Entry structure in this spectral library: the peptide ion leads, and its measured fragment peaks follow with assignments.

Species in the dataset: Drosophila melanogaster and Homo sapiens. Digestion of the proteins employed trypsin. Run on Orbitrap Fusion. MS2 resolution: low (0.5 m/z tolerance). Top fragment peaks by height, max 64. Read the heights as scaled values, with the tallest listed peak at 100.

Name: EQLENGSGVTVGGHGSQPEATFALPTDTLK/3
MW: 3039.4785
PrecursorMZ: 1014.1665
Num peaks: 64
129.12 30 y1-H2O
147.00 24 y1
175.03 22
185.15 16
227.21 18
240.04 37 b2-H2O
241.08 18
243.18 33
258.10 68 b2
353.13 32 b3-H2O
357.06 27
371.06 24 b3
375.08 22
428.18 20
459.10 18
482.18 18 b4-H2O
484.25 38
485.22 19
541.29 16
575.16 17
580.41 20
637.25 21
655.22 23
656.30 21
663.09 19
674.32 100 y6
675.35 35 y6 isotope
702.42 24 y13(2+)
741.25 19 b7-NH3
750.17 27
751.18 24
780.29 18
783.35 34
784.24 17
787.35 35 y7
788.30 16 y7 isotope
794.96 17
849.51 17
850.63 17
855.31 16
858.46 31 y8
860.47 22
907.11 26 y17(2+)
936.06 18
956.13 18
964.11 37 y19(2+)
964.91 16
993.33 16
996.37 64
997.44 38
998.39 18
1004.69 21
1005.51 50 y9
1006.31 23 y9 isotope
1009.81 17
1064.23 59 y21(2+)
1065.26 21
1095.68 26
1096.51 22
1142.50 21 y23(2+)
1177.67 19 y11
1185.55 20 y24(2+)
1214.43 24 y25(2+)
1256.59 17
Estimated probability: 99%

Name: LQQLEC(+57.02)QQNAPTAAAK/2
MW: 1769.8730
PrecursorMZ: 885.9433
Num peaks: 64
129.02 24 y1-H2O
147.14 27 y1
175.18 22
185.10 62
201.01 18 y2-NH3
213.15 38
214.10 16
218.19 33 y2
225.11 23 b2-NH3
242.12 88 b2
243.03 15
257.06 22
289.19 52 y3
290.11 16
294.23 18
300.12 16
342.11 29 a3 or y4-H2O
353.13 23 b3-NH3
370.10 58 b3
400.23 16
431.15 32
456.52 16
483.24 26 b4
498.94 18
558.26 100 y6
559.29 30 y6 isotope
612.24 23 b5
629.36 37 y7
636.24 18
661.17 17
670.22 18
676.36 19
678.89 21
680.02 17
687.33 26
706.74 17
715.31 15
734.13 18
743.18 57 y8
747.38 15
748.35 15
756.41 40
765.46 21 y14(2+)
771.38 21
779.75 23
813.23 17
820.80 25
822.08 26
827.98 19
829.25 15
836.76 96
853.57 17
859.93 16
868.53 35
871.35 22 y9
877.61 59
911.95 18
914.32 16
999.37 20 y10
1025.46 16
1043.42 16
1157.56 22
1159.39 27 y11
1160.38 28
Estimated probability: 99%

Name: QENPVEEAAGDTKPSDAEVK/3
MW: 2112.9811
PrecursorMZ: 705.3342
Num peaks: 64
120.05 18
129.11 75 y1-H2O
130.04 20
136.05 18
147.05 20 y1
169.09 16
175.11 18
195.07 17
212.13 27
213.15 17
230.10 45 a2
240.11 29 b2-H2O
241.07 26
244.12 13
246.20 27 y2
258.10 35 b2
268.09 13
326.10 14
354.12 24 b3-H2O
355.10 27 b3-NH3
372.13 17 b3
424.12 12
446.20 22 y4
455.30 13
487.72 14 y9(2+)
500.14 14
523.16 12
526.28 14
569.40 16
573.52 12
578.36 30
581.73 39 y17(3+)
599.25 12
642.29 18
644.92 26 y13(2+)
651.22 17
673.35 22
679.08 12
693.38 22
699.58 100 precursor-H2O(3+)
702.87 13
709.60 29 y14(2+)
739.17 13
745.29 56 y7
746.36 27 y7 isotope
756.19 13
764.88 16
773.56 38 y15(2+)
774.30 36
801.38 14
818.02 12
823.44 26 y16(2+)
852.35 13
856.53 12
863.51 13
872.04 67 y17(2+)
873.03 35
902.39 12
929.06 47 y18(2+)
950.46 13 b9-H2O
974.43 13 y9
989.33 11
1146.42 14 y11
1155.48 16
Estimated probability: 99%

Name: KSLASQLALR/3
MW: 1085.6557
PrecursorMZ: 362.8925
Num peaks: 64
120.17 15
129.16 77
130.11 33
136.16 7
147.16 34
153.12 12
155.10 8
157.13 21 y1-H2O
158.11 13
159.09 12
169.10 8
170.07 13
171.13 11
173.16 12
175.14 61 y1
185.14 26
197.15 20
198.12 12
199.05 7
201.12 9
212.43 7
213.20 6
216.11 9 b2
228.26 10
229.19 6
235.22 11
242.16 6
246.21 14
260.19 6
268.15 8
270.22 7 y2-H2O
271.14 15 y2-NH3
272.16 10
276.21 7
281.19 6
288.17 34 y2
291.64 8
293.12 6
294.13 7
311.24 7 b3-H2O
312.21 10
324.27 10
327.02 6
329.24 12 b3
341.22 8 y3-H2O
342.20 10 y3-NH3
359.20 100 y3
360.21 15 y3 isotope
382.20 9 b4-H2O
398.18 7
400.20 24 b4 or b8(2+)
455.23 8 y4-NH3
469.23 13 b5-H2O
470.22 13
472.26 57 y4
473.23 14 y4 isotope
486.27 13
487.20 11
504.21 15
513.26 9
583.26 25
584.24 7
600.31 8 y5
615.22 10 b6
Estimated probability: 99%

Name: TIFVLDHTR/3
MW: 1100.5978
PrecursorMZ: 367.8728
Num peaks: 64
110.60 5
120.48 84 imm(F)
121.47 7
126.48 2
129.43 8
130.45 6
142.48 9
143.47 8
147.42 11
157.37 13
158.31 3
169.42 4
173.38 4
175.41 13
177.35 17
185.45 6
186.63 3
187.35 100 a2
188.26 9
199.34 4
205.28 10
207.39 6
215.30 8 b2
219.27 47
220.25 6
233.27 7
239.24 2
242.28 2
243.26 4
247.21 10
253.20 4
260.28 13
261.19 6
264.79 4 y4(2+)
272.25 5
276.20 7 y2
312.33 3
321.32 11 y5(2+)
331.05 3
359.31 6
370.81 6 y6(2+)
374.22 3
395.28 4 y3-H2O
396.24 4
413.26 44 y3
414.21 8 y3 isotope
430.31 4
484.28 3
502.31 6
508.25 8
509.21 3
511.16 3
528.22 23 y4
529.18 5 y4 isotope
531.31 8
621.31 2
623.29 4
624.25 5
633.31 3
641.27 55 y5
642.23 16 y5 isotope
643.27 3
740.31 11 y6
741.31 3 y6 isotope
Estimated probability: 99%

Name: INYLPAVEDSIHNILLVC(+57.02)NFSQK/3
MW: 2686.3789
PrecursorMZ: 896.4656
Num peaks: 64
120.03 7 imm(F)
130.06 4 y1-NH3
136.12 9 imm(Y)
147.14 6 y1
169.09 7
183.12 6
200.16 6 a2
211.11 9 b2-NH3
228.10 75 b2
229.06 11
249.12 5
268.12 7
278.07 6
346.11 12
362.17 8 y3
373.11 4 b3-H2O
374.06 5 b3-NH3
390.10 5
391.12 63 b3
392.13 13 b3 isotope
459.28 9
476.14 5
504.18 6 b4
510.24 5
512.17 7
554.35 7
557.33 6
577.20 6
578.29 4
581.10 5
599.34 5
623.20 5 y5
666.21 4
694.12 4
736.74 6 y12(2+)
783.21 16 y6
784.28 8 y6 isotope
849.27 5
853.40 4
878.36 6
882.28 9 y7
883.24 5 y7 isotope
958.61 4
961.39 5
963.49 6
995.40 10 y8
999.90 4
1009.28 5
1043.91 9 y18(2+)
1076.38 10
1077.41 5
1083.65 6
1084.50 12 b10-H2O
1090.44 5
1092.69 100 y19(2+)
1093.53 45
1107.46 8
1108.42 18 y9
1109.37 7 y9 isotope
1111.40 4
1148.91 6
1149.57 10 y20(2+)
1189.50 7
1231.35 5
Estimated probability: 98%